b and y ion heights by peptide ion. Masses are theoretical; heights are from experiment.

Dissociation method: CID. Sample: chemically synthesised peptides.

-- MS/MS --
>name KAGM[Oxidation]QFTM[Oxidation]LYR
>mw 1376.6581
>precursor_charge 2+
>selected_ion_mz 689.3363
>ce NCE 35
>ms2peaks
* 598.302 [0.177] (y4+)
* 625.289 [1.000] (y10++)
* 846.418 [0.059] (y6+)
* 974.476 [0.059] (y7+)
* 1249.570 [0.059] (y10+)

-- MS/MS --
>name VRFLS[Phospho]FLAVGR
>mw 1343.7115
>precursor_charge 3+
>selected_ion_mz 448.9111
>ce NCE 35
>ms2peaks
* 166.108 [0.010] (y3++)
* 175.119 [0.010] (y1+)
* 202.126 [0.110] (b3++)
* 232.140 [0.260] (y2+)
* 258.169 [0.050] (y5++)
* 331.209 [0.520] (y3+)
* 331.703 [0.100] (y6++)
* 402.246 [1.000] (y4+)
* 403.245 [0.250] (b3+)
* 415.202 [0.040] (y7++)
* 472.244 [0.500] (b7++)
* 507.762 [0.400] (b8++)
* 515.330 [0.030] (y5+)
* 516.329 [0.060] (b4+)
* 545.278 [0.010] (y9++)
* 557.296 [0.170] (b9++)
* 585.807 [0.020] (b10++)
* 830.396 [0.110] (b6+)
* 943.480 [0.030] (b7+)
* 1014.517 [0.030] (b8+)

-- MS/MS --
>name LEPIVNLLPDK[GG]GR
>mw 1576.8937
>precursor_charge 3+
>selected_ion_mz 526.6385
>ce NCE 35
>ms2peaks
* 243.134 [0.110] (b2+)
* 343.683 [0.070] (y5++)
* 668.391 [1.000] (y11++)
* 686.358 [0.100] (y5+)
* 779.466 [0.030] (b7+)

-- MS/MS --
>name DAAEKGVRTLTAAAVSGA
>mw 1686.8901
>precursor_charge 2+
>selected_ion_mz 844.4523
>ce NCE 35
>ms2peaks
* 258.108 [0.030] (b3+)
* 333.177 [0.030] (y4+)
* 387.151 [0.070] (b4+)
* 404.214 [0.030] (y5+)
* 475.251 [0.030] (y6+)
* 515.246 [0.020] (b5+)
* 521.288 [0.010] (b10++)
* 546.288 [0.030] (y7+)
* 572.267 [0.050] (b6+)
* 587.333 [0.020] (y13++)
* 607.330 [0.040] (b12++)
* 642.849 [0.250] (b13++)
* 647.336 [0.060] (y8+)
* 651.380 [0.160] (y14++)
* 671.336 [0.170] (b7+)
* 678.367 [0.760] (b14++)
* 715.902 [0.050] (y15++)
* 727.902 [1.000] (b15++)
* 760.420 [0.050] (y9+)
* 771.418 [0.430] (b16++)
* 786.939 [0.380] (y17++)
* 799.928 [0.330] (b17++)
* 827.437 [0.180] (b8+)
* 928.485 [0.040] (b9+)
* 1017.569 [0.080] (y11+)
* 1041.569 [0.200] (b10+)
* 1116.637 [0.030] (y12+)
* 1142.616 [0.090] (b11+)
* 1173.659 [0.240] (y13+)
* 1213.654 [0.240] (b12+)
* 1284.691 [0.220] (b13+)
* 1301.754 [0.030] (y14+)
* 1355.728 [0.140] (b14+)
* 1430.796 [0.010] (y15+)
* 1454.796 [0.030] (b15+)